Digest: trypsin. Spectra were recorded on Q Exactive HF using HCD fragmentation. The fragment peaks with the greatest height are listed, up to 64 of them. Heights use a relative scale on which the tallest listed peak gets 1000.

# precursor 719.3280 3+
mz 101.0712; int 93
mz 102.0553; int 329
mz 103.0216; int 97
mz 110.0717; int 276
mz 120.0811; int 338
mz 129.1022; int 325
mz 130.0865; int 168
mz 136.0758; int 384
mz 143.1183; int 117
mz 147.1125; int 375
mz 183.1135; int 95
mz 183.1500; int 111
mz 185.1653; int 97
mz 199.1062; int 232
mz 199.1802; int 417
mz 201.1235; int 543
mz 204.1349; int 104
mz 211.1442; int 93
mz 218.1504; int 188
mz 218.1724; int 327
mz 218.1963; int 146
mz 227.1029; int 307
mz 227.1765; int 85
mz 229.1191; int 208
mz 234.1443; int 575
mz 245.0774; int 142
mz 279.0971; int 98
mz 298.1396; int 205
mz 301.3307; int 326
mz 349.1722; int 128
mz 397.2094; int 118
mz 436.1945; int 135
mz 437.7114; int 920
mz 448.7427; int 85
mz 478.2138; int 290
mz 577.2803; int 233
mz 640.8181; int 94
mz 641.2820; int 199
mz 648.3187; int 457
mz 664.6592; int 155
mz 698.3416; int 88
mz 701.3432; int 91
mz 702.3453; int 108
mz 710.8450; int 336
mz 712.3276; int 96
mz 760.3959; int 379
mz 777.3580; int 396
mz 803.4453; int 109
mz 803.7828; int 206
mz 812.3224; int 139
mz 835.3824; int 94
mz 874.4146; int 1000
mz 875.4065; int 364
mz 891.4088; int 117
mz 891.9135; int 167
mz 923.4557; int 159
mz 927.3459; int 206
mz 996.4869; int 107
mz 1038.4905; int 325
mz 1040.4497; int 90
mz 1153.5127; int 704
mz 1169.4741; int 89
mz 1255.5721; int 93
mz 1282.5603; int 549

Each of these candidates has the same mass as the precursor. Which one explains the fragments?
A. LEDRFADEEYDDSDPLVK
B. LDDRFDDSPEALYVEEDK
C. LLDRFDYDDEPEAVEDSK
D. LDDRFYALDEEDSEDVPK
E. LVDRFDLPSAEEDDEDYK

C
b and y ions matched to peaks: 1 for A, 2 for B, 15 for C, 2 for D and 1 for E.

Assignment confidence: confident
Fragment ions: y_8 (874.4146), y_8^2 (437.7114), b_9 (1153.5127), y_2 (234.1443), b_10 (1282.5603), LD-CO internal (201.1235), y_6 (648.3187), a_2 (199.1802), y_7 (777.3580), immonium Y (136.0758), b_6 (760.3959), y_1 (147.1125), immonium F (120.0811), immonium E (102.0553), y_1-H2O (129.1022), b_8 (1038.4905), EP internal (227.1029), y_4 (478.2138), y_5 (577.2803), EP-CO internal (199.1062), LD internal (229.1191), PEA internal (298.1396), y_1-NH3 (130.0865), b_7 (923.4557), DE internal (245.0774), y_3 (349.1722), PEAV internal (397.2094), DY internal (279.0971), b_2 (227.1765)